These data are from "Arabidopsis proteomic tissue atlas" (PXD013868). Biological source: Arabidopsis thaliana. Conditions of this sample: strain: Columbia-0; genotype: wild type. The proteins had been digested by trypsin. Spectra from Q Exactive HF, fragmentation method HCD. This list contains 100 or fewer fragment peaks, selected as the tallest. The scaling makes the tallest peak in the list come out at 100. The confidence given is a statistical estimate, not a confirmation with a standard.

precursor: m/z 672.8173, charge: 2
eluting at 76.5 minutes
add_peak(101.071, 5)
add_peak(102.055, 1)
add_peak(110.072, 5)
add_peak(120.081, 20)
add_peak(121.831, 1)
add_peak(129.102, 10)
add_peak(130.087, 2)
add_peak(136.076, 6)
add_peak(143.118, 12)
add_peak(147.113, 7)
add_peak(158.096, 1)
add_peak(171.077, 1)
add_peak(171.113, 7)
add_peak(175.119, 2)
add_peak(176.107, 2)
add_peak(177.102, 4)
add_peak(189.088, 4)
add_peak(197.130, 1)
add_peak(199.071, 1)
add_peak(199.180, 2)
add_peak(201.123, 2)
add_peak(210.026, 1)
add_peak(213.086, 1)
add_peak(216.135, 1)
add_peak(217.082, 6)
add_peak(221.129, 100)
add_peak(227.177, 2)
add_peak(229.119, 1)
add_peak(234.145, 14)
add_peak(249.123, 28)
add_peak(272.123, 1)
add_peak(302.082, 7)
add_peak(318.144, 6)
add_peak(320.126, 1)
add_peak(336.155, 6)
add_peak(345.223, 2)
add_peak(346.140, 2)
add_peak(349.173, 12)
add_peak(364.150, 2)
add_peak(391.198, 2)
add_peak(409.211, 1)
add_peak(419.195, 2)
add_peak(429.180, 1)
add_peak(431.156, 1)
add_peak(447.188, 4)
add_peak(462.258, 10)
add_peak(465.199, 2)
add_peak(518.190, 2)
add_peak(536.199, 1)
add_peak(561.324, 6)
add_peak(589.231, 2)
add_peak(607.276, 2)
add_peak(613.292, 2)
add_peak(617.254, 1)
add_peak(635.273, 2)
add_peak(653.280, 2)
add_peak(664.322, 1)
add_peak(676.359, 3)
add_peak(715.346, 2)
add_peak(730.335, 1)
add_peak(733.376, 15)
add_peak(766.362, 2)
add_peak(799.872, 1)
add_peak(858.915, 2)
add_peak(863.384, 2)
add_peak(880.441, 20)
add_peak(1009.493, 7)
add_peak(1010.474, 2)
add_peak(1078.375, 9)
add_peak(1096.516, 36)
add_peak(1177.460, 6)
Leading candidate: TFSQ[Deamidated]FGDVIDSK (near certain)
Modified residues: deamidation on Q4 | Formula: C60H89N13O22 | Theoretical neutral mass: 1343.6245 Da | Explained intensity: 75% | Bonds covered: 10 of 11
Peak annotations:
120.081	Imm-F
129.102	y1-H2O+
130.087	y1-NH3+
147.113	y1+
189.088	SQ[Deamidated]-CO internal
199.071	SQ[Deamidated]-H2O internal
201.123	ID-CO internal
216.135	y2-H2O+
217.082	SQ[Deamidated] internal
221.129	a2+
229.119	ID internal
234.145	y2+
249.123	b2+
272.123	GDV internal
318.144	b3-H2O+
320.126	FGD internal
336.155	b3+
346.140	FSQ[Deamidated]-H2O internal
349.173	y3+
364.150	FSQ[Deamidated] internal
419.195	FGDV internal
447.188	b4-H2O+
462.258	y4+
465.199	b4+
561.324	y5+
613.292	y11-H2O++
676.359	y6+
733.376	y7+
880.441	y8+
1009.493	y9+
1096.516	y10+